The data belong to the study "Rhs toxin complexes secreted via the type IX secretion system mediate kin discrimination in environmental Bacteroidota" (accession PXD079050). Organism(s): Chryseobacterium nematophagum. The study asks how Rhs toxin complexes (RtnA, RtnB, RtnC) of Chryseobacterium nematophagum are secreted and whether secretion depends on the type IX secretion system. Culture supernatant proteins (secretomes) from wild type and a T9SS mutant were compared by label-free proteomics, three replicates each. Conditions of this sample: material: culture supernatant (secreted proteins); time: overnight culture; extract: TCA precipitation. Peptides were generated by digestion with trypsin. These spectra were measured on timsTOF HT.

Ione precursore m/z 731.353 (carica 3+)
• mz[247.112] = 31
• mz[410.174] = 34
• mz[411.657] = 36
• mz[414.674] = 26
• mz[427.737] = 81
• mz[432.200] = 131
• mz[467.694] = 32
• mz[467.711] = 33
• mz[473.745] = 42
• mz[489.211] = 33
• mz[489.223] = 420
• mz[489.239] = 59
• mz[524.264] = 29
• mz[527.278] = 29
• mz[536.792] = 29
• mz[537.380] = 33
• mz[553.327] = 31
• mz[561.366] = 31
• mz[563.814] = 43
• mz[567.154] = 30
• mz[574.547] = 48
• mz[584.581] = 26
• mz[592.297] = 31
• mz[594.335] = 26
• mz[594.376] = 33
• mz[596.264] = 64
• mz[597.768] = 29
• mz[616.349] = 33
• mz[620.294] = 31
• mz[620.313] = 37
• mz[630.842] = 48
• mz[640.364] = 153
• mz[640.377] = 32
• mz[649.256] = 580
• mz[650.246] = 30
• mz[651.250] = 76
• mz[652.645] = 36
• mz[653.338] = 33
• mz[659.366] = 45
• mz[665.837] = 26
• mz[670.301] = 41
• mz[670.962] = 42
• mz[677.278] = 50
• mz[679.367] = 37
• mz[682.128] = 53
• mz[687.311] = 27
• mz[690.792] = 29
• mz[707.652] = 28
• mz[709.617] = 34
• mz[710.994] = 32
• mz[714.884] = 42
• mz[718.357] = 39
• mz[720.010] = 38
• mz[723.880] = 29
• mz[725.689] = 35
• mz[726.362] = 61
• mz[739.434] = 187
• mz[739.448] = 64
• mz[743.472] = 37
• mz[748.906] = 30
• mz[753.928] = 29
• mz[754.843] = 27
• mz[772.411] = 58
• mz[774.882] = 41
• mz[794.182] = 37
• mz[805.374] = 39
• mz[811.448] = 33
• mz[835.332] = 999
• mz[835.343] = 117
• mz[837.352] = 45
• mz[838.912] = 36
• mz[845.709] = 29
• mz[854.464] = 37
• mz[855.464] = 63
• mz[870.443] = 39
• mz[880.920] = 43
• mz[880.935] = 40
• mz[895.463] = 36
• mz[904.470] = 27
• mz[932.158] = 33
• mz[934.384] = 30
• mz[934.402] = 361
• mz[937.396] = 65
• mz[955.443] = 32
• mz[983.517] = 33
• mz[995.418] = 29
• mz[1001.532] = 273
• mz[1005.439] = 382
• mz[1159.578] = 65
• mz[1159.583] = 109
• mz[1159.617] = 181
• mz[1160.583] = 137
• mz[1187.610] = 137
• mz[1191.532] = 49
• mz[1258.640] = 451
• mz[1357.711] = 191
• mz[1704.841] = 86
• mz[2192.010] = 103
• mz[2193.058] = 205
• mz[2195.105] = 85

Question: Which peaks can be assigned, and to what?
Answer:
y3 +PC(+57.02)R	432.200
y4 +G	489.223
y5 +C(+57.02)	649.256
y6 +W	835.332
y7 +V	934.402
y7++	467.711
y8 +A	1005.439
y9 +W	1191.532
y9++	596.264
b5	527.278
b6 +L	640.364
b7 +V	739.434
b8 +D	854.464
b8++	427.737
b9 +F	1001.532
b10 +W	1187.610
b11 +A	1258.640
b12 +V	1357.711
b12++	679.367
b13++ +W	772.411
b15++ +C(+57.02)G	880.920
b9-H2O	983.517
a10	1159.617
precursor-NH3+++	725.689

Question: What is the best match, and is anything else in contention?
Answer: SDKPVLVDFWAVWC(+57.02)GPC(+57.02)R
Match probability: 99%
Other candidates: none

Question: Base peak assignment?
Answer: The identity of the m/z 835.332 peak is y6: the last 6 residues (WCGPCR), charge 1+.